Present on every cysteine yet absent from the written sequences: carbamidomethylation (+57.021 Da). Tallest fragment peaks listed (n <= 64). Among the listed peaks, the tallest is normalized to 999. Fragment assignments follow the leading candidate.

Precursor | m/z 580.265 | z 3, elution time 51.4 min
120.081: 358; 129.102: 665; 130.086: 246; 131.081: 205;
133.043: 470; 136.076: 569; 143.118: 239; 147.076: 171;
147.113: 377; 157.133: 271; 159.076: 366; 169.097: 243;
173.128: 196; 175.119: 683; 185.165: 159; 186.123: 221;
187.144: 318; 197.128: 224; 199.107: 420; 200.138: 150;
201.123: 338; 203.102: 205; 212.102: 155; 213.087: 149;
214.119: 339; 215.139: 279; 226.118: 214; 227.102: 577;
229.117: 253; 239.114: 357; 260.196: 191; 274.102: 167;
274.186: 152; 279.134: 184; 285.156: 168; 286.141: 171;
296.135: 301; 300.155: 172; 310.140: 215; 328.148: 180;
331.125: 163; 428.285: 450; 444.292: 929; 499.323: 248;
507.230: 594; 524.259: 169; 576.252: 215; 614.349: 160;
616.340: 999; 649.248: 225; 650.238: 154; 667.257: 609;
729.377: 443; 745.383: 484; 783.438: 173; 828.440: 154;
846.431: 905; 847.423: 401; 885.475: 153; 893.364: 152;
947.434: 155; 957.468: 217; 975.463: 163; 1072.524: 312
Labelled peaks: 133.043 -> immonium C(cam), 175.119 -> y_1, 239.114 -> b_2, 274.186 -> y_2, 286.141 -> int. DGL, 296.135 -> b_3, 310.140 -> int. PET-H2O, 328.148 -> int. PET, 444.292 -> y_4, 507.230 -> b_5, 616.340 -> y_6, 649.248 -> b_6-H2O, 650.238 -> b_6-NH3, 667.257 -> b_6, 745.383 -> y_7, 846.431 -> y_8, 893.364 -> b_8, 957.468 -> y_9-H2O, 1072.524 -> y_10
ID: HTGPNCPETEGDGLVR, 99%
PTMs: only the fixed ones
Molecular formula: C70H111N23O27S
Calculated mass: 1737.7740 Da
From protein: Heterogeneous nuclear ribonucleoprotein H1,-like (hnrnph1l, F1QFJ8)
Protein's organism: Danio rerio
Observed mass: 1737.773 Da
Residues the ladder does not order: H1-T2, P4-N5, P7-E8, G11-D12, G13-L14

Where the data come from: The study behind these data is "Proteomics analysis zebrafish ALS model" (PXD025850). The sample material stems from Danio rerio. Proteomics of 6 day old zebrafish larvae comparing a stable C9orf72 knockdown line (C9-miR, synthetic miRNA) with wild-type siblings. The study asks how reduced C9orf72 function alters the larval proteome in an ALS/FTD model. The sample: material: whole larvae; time: 6 days post fertilization. Protease: trypsin. Acquired on Q Exactive.